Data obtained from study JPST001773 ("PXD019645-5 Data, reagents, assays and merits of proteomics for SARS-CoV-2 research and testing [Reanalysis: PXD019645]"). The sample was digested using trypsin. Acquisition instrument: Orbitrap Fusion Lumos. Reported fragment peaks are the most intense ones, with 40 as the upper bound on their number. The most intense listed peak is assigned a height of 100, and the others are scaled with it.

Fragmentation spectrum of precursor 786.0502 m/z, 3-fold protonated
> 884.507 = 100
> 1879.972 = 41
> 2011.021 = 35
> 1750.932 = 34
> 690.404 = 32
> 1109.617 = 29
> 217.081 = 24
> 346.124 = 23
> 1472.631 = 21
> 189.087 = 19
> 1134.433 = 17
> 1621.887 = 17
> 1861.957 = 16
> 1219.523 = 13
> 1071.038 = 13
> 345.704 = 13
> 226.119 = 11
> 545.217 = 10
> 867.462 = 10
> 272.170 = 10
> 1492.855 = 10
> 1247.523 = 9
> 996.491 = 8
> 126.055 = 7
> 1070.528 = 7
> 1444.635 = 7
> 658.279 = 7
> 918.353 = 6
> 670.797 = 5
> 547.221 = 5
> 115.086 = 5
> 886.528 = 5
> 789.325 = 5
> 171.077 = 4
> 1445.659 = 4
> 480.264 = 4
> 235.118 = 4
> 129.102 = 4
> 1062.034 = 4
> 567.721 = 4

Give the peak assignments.
272.170 = y2; 480.264 = y4; 690.404 = y6; 345.704 = y6^2; 884.507 = y8; 1109.617 = y10; 1492.855 = y13; 1621.887 = y14; 1750.932 = y15; 1879.972 = y16; 2011.021 = y17; 1070.528 = y18^2; 217.081 = b2; 346.124 = b3; 1134.433 = b9; 567.721 = b9^2; 1247.523 = b10; 1472.631 = b12; 867.462 = y15-NH3^2; 1861.957 = y16-H2O; 189.087 = a2; 1219.523 = a10; 1444.635 = a12; 226.119 = internal-PQ; 235.118 = internal-HP; 1071.038 = y18^2 isotope

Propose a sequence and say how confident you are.
- SEEMEEENRIPQPPPIAHPR, very high, 99%

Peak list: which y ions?
y2, y4, y6, y8, y10, y13, y14, y15, y16, y17 and y18.

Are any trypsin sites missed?
Missed cleavages: 1; C-terminal to R9.

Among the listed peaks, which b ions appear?
b2, b3, b9, b10 and b12.

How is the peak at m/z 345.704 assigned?
m/z 345.704 = y6^2; the last 6 residues (PIAHPR), charge 2+.